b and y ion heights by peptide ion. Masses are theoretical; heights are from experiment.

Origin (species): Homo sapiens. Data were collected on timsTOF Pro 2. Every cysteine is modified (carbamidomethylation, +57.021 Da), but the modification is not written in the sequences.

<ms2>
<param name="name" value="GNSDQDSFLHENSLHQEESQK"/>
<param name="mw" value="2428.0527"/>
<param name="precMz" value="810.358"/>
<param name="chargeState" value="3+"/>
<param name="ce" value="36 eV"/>
<masses>362.203 443.207 491.246 502.189 543.265 600.286 617.216 733.337 789.879 863.413 964.443 1028.472 1129.501 1199.565</masses>
<heights>47 19 31 58 57 71 37 100 56 32 40 42 100 16</heights>
<label>"y3" "y7(2+)" "y4" "b5" "y9(2+)" "y10(2+)" "b6" "y12(2+)" "y13(2+)" "y14(2+)" "y16(2+)" "y17(2+)" "y19(2+)" "y10"</label>
</ms2>

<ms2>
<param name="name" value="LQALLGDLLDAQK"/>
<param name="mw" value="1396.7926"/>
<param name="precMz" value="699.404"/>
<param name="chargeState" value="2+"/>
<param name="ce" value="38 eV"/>
<masses>426.271 461.235 687.404 859.452 972.536 1085.620 1156.657</masses>
<heights>44 74 49 39 51 47 100</heights>
<label>"b4" "y4" "y6" "y8" "y9" "y10" "y11"</label>
</ms2>

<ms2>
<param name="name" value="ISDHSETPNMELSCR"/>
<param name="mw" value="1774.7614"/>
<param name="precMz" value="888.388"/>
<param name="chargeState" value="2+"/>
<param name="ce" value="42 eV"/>
<masses>335.150 540.241 664.308 669.284 770.332 1006.444 1112.468 1241.510</masses>
<heights>100 35 70 53 90 59 45 25</heights>
<label>"y2" "b5" "y5" "b6" "b7" "y8" "b10" "b11"</label>
</ms2>

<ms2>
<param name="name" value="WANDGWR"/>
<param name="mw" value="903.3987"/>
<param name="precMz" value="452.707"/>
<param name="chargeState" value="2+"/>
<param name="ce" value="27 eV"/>
<masses>258.124 418.220 533.247 544.215 647.290 718.327</masses>
<heights>79 69 49 10 100 84</heights>
<label>"b2" "y3" "y4" "b5" "y5" "y6"</label>
</ms2>

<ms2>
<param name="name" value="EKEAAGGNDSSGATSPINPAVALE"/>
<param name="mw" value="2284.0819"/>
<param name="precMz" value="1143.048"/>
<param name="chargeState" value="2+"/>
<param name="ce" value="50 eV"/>
<masses>599.340 757.348 872.374 923.520 959.406 1010.552 1046.438 1103.460 1111.599 1174.497 1275.545 1572.714</masses>
<heights>75 52 38 35 42 42 56 100 52 42 44 18</heights>
<label>"y6" "b8" "b9" "y9" "b10" "y10" "b11" "b12" "y11" "b13" "b14" "b17"</label>
</ms2>

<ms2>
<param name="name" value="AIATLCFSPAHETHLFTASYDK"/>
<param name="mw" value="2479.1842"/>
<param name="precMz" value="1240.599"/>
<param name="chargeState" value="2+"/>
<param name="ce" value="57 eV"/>
<masses>470.297 512.235 630.328 684.320 831.388 1081.531 1182.579 1616.770</masses>
<heights>79 100 12 46 52 30 16 38</heights>
<label>"b5" "y4" "b6" "y6" "y7" "y9" "y10" "y14"</label>
</ms2>

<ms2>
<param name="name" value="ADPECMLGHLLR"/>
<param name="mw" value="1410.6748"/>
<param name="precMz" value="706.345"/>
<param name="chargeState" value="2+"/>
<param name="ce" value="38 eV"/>
<masses>288.203 401.287 413.167 538.346 573.197 595.367 708.452 817.322 839.492 874.343 999.523 1128.565 1225.618 1237.570</masses>
<heights>23 47 47 40 42 100 46 24 40 79 41 39 17 28</heights>
<label>"y2" "y3" "b4" "y4" "b5" "y5" "y6" "b7" "y7" "b8" "y8" "y9" "y10" "b11"</label>
</ms2>

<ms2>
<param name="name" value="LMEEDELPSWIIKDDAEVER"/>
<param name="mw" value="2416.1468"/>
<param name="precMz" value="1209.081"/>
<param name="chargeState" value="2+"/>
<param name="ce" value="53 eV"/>
<masses>403.230 532.273 603.310 618.244 718.337 747.287 833.364 860.371 961.458 1074.543 1187.627 1460.738 1557.791</masses>
<heights>81 43 100 63 28 92 99 46 33 78 39 21 38</heights>
<label>"y3" "y4" "y5" "b5" "y6" "b6" "y7" "b7" "y8" "y9" "y10" "y12" "y13"</label>
</ms2>

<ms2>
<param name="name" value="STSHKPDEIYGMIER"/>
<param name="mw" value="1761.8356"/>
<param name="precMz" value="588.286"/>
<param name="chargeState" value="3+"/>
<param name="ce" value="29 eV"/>
<masses>304.162 498.243 541.273 548.286 605.308 753.353 768.371 787.885 881.455 882.395 1010.498</masses>
<heights>32 48 48 74 100 40 62 36 16 20 93</heights>
<label>"y2" "b9(2+)" "b5" "y4" "y5" "b7" "y6" "y13(2+)" "y7" "b8" "y8"</label>
</ms2>

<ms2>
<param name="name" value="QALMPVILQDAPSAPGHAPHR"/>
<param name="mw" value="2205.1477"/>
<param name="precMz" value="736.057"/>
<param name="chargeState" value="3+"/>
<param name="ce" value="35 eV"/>
<masses>313.187 409.231 444.228 480.268 513.765 549.284 606.797 617.327 640.349 670.826 727.368 753.433 771.401 783.910 833.445 842.438 866.517 881.971 929.470 947.491 1004.033 1026.523 1180.639 1212.587</masses>
<heights>23 13 27 25 61 20 19 25 29 43 26 29 16 21 15 21 12 100 45 25 29 25 17 11</heights>
<label>"b3" "y3" "b4" "y4" "y10(2+)" "y11(2+)" "y12(2+)" "y5" "b6" "y13(2+)" "y14(2+)" "b7" "y7" "y15(2+)" "y16(2+)" "y8" "b8" "y17(2+)" "y9" "y18(2+)" "y19(2+)" "y10" "b11" "y12"</label>
</ms2>